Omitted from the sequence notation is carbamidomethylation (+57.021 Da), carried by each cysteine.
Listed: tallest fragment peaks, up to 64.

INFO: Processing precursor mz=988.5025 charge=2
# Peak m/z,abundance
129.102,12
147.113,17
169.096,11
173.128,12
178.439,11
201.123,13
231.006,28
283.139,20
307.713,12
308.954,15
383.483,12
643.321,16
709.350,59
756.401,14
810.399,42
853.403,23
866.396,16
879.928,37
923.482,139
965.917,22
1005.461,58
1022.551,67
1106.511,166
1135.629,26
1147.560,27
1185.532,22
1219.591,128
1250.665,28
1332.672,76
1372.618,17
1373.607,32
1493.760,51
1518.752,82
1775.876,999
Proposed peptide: not identified
Observed mass: 1974.990 Da

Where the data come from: The origin of the sample is Mus musculus. Sample details: material: CD4+ effector T cells; extract: Strep-Tactin affinity purification of PD-1 complexes. Enzymatic digestion was performed using trypsin. Recorded on Orbitrap Fusion Lumos. Fragment m/z values are singly charged equivalents where a charge could be assigned, and as recorded otherwise.